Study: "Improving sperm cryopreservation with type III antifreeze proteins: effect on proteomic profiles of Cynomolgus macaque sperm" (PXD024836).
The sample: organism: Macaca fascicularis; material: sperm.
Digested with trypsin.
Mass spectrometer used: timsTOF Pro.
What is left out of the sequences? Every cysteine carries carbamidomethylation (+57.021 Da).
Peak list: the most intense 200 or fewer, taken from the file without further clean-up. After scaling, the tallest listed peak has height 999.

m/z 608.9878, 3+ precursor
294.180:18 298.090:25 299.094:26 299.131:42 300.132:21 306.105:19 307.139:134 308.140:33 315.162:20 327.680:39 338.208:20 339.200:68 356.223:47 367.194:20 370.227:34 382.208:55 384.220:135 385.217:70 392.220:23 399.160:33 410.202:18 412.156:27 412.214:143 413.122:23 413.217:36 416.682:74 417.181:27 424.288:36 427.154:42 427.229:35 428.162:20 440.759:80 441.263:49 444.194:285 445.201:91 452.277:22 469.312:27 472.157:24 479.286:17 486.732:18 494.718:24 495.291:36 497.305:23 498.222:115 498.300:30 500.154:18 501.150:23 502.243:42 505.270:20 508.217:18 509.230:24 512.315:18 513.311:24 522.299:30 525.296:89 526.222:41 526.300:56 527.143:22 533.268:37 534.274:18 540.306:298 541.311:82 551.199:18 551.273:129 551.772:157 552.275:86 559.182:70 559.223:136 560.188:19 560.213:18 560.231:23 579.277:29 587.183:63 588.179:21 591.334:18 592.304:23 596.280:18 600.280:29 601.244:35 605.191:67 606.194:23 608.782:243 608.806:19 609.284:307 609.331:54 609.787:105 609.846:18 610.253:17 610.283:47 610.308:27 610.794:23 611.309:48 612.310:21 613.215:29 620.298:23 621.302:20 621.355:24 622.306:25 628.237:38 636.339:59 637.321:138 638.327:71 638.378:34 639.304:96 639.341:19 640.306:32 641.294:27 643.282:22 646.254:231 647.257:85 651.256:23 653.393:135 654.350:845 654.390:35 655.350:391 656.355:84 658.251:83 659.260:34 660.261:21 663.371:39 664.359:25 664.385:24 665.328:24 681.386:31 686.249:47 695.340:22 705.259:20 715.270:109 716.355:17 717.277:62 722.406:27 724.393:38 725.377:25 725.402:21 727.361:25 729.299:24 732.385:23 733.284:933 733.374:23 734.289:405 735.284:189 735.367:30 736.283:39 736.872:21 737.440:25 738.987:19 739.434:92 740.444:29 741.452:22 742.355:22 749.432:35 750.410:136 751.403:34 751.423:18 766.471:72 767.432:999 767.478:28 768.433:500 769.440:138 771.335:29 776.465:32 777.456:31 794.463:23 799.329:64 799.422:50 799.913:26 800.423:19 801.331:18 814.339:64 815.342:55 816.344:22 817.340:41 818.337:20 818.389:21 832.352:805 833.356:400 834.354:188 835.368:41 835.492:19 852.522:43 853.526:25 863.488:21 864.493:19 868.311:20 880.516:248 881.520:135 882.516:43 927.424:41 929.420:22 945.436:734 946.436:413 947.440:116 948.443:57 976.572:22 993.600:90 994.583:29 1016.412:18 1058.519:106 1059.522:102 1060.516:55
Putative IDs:
1. NLKPSNIILVSSDHCK (firm)
Mods: only the fixed ones; Monoisotopic mass: 1823.9564 Da; Bond coverage: 11 of 15; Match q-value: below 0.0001; Neutral mass: 1823.942 Da; Stretches of unproven order: N1-K3, P4-S5, C15-K16
Interpreted peaks:
ion	m/z
int(PSN)	299.131
y2	307.139
y2 M+1	308.140
int(SNI)	315.162
b6 2+	327.680
b3-NH3	339.200
b3	356.223
b7 2+	384.220
int(PSNI)	412.214
int(DHC)	413.122
int(PSNI) M+1	413.217
y7 2+	416.682
y7 2+ M+1	417.181
int(SSDH)	427.154
int(SSDH) M+1	428.162
b8 2+	440.759
b8 2+ M+1	441.263
y3	444.194
y3 M+1	445.201
b9 2+	497.305
int(SDHC)	500.154
a5	512.315
b5-H2O	522.299
int(PSNII)	525.296
int(PSNII) M+1	526.300
b5	540.306
b5 M+1	541.311
y4	559.223
y4 M+1	560.231
b6-H2O	636.339
b6-NH3	637.321
b6-NH3 M+1	638.327
int(PSNIIL)	638.378
y5	646.254
y5 M+1	647.257
b6	654.350
b6 M+1	655.350
b6 M+2	656.355
y6-H2O	715.270
y6	733.284
y6 M+1	734.289
y13 2+	735.367
a7	739.434
b7-NH3	750.410
b14-NH3 2+	751.403
b7	767.432
b7 M+1	768.433
b7 M+2	769.440
y7-H2O	814.339
y7-H2O M+1	815.342
y7-H2O M+2	816.344
y7	832.352
y7 M+1	833.356
y7 M+2	834.354
a8	852.522
a8 M+1	853.526
b8-NH3	863.488
b8-NH3 M+1	864.493
b8	880.516
b8 M+1	881.520
b8 M+2	882.516
y8-H2O	927.424
y8	945.436
y8 M+1	946.436
y8 M+2	947.440
y8 M+3	948.443
b9-NH3	976.572
b9	993.600
y9	1058.519
y9 M+1	1059.522
y9 M+2	1060.516